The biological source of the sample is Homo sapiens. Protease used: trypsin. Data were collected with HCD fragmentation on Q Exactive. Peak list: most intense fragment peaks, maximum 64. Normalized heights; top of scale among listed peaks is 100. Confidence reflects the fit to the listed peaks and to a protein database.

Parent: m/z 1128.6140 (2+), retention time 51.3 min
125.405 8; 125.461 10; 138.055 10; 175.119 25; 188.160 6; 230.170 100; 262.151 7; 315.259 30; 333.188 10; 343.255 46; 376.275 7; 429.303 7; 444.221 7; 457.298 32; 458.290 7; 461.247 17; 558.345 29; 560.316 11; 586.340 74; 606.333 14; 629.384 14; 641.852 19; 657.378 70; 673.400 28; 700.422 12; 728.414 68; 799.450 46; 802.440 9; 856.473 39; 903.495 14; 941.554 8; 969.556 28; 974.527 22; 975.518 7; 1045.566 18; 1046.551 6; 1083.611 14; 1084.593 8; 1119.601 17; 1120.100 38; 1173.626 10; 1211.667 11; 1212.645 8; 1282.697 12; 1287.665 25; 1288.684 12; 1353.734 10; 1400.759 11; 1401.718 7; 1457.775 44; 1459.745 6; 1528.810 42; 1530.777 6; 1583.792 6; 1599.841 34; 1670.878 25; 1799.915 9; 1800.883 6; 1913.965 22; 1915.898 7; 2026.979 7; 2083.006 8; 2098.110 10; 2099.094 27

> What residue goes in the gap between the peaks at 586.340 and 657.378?
Observed 71.038, residue mass 71.037, matched to alanine (A).

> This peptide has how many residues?
20 residues in total.

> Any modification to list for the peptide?
Yes, the peptide carries a TMT 6/10/11-plex tag on the N-terminus.

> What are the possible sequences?
[+229.1629]-LNEAAAGLNQAATELVQASR - 99%

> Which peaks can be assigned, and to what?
{"y1": 175.119, "y2": 262.151, "y3": 333.188, "y4": 461.247, "y5": 560.316, "y6": 673.400, "y7": 802.440, "y8": 903.495, "y9": 974.527, "y10": 1045.566, "y11": 1173.626, "y12": 1287.665, "y13": 1400.759, "y14": 1457.775, "y15": 1528.810, "y16": 1599.841, "y17": 1670.878, "y18": 1799.915, "y19": 1913.965, "b1": 343.255, "b2": 457.298, "b3": 586.340, "b4": 657.378, "b5": 728.414, "b6": 799.450, "b7": 856.473, "b8": 969.556, "b10": 1211.667, "b11": 1282.697, "b12": 1353.734, "y4-NH3": 444.221, "a1": 315.259, "a2": 429.303, "a3": 558.345, "a4": 629.384, "a5": 700.422, "precursor-H2O²⁺": 1119.601, "precursor-NH3²⁺": 1120.100, "intact tag": 230.170}

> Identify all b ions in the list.
b1, b2, b3, b4, b5, b6, b7, b8, b10, b11 and b12.